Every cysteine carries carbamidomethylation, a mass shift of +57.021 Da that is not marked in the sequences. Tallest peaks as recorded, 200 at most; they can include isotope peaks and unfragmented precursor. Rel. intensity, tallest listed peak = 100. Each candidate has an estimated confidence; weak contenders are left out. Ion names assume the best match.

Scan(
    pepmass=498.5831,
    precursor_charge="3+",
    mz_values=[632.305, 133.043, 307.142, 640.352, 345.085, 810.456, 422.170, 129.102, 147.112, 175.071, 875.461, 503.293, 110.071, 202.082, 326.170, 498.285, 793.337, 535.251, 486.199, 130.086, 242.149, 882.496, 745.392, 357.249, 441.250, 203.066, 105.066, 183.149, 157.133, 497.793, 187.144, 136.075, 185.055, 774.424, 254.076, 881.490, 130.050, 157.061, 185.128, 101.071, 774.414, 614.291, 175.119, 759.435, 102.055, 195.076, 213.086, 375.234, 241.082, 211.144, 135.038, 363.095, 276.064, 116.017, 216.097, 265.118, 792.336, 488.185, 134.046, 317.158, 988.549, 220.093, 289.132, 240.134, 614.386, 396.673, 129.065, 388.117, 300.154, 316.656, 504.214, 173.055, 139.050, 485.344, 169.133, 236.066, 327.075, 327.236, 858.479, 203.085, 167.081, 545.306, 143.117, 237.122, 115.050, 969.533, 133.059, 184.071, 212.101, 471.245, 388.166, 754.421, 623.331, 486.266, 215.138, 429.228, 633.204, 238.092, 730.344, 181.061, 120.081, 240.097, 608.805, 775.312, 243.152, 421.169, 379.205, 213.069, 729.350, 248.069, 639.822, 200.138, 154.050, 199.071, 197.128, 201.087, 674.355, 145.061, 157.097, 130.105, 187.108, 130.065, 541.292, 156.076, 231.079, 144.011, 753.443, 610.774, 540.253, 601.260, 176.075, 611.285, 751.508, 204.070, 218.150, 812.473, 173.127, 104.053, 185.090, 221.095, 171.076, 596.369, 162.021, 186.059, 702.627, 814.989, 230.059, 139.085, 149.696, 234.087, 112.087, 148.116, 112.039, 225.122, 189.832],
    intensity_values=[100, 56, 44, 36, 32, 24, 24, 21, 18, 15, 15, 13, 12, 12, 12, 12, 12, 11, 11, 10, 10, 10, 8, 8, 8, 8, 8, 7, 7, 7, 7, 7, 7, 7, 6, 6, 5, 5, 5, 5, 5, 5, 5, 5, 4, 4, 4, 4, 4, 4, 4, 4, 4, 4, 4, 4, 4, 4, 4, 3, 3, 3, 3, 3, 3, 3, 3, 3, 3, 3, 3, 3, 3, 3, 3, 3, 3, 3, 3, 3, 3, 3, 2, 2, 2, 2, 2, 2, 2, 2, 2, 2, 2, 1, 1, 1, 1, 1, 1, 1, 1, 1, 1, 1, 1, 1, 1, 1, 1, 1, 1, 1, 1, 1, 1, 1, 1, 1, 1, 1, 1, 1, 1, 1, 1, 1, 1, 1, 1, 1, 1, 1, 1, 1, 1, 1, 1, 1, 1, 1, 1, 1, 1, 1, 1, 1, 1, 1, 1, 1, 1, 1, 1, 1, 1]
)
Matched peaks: y1 +K = 147.11, y3 +PI = 357.25, y4 +K = 485.34, y5 +E = 614.39, y6 +C = 774.41, y7 +T = 875.46, y8 +L = 988.55, y9^2 +T = 545.31, y1-H2O = 129.10, y1-NH3 = 130.09, y5-H2O = 596.37, y7-H2O^2 = 429.23, y8-NH3^2 = 486.27, b2-H2O = 240.10, b2-NH3 = 241.08, b3-NH3 = 388.12, b4-H2O = 488.19, b5-H2O = 601.26, a1 = 101.07, Imm-E = 102.06, Imm-M = 104.05, Imm-C(cam) = 133.04, Imm-C(cam)+i = 134.05, y1+i = 148.12
Assignment: QEM(ox)TLTCEKPIK, highly likely, 90%
PTMs: oxidation on M3; Formula: C62H108N16O22S2; Mass error: +0.6 ppm; Residues whose order the peaks leave open: Q1-M3, P10-I11

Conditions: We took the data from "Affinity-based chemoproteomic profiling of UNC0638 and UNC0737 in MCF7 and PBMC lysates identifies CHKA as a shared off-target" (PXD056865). This sample is of Homo sapiens origin. Conditions of this sample: strain: peripheral blood mononuclear cells; material: whole cell lysate; extract: affinity pull-down on immobilised UNC0965 (biotinylated UNC0638). The proteins were cleaved with trypsin. These spectra were measured on Q Exactive. Note that fragments of known charge are reported as if singly charged.